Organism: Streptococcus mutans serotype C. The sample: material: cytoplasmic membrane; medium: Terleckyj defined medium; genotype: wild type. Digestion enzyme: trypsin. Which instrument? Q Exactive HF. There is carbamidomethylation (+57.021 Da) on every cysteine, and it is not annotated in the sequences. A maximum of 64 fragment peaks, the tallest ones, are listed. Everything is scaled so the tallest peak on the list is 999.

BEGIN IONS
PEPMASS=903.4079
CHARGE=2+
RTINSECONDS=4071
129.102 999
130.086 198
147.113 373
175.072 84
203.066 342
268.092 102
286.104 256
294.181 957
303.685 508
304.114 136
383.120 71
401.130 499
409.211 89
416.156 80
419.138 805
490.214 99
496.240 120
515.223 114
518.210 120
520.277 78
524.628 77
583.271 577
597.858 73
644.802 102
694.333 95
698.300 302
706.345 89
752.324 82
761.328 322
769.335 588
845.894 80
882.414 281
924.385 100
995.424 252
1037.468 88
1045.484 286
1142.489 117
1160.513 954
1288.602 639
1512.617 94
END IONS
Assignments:
147.113: y1 +K
294.181: y2 +F
409.211: y3 +D
496.240: y4 +S
583.271: y5 +S
698.300: y6 +D
769.335: y7 +A
882.414: y8 +I
1045.484: y9 +Y
1160.513: y10 +D
1288.602: y11 +K
644.802: y11++
694.333: y12++ +V
845.894: y15++ +STD
203.066: b2 +DS
304.114: b3 +T
419.138: b4 +D
518.210: b5 +V
761.328: b7 +KD
924.385: b8 +Y
1037.468: b9 +I
1512.617: b14
129.102: y1-H2O
130.086: y1-NH3
1142.489: y10-H2O
286.104: b3-H2O
401.130: b4-H2O
175.072: a2
490.214: a5
520.277: internal KDYI
Peptide matches:
  DSTDVKDYIADSSDFK (0.99)
PTMs: none; Chemical formula: C77H116N18O32; Calculated mass: 1804.8003 Da; Explained intensity: 87%; Bonds covered: 15 of 15; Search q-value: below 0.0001; Organism: Streptococcus mutans; Precursor neutral mass: 1804.801 Da; Order not shown by the fragments: none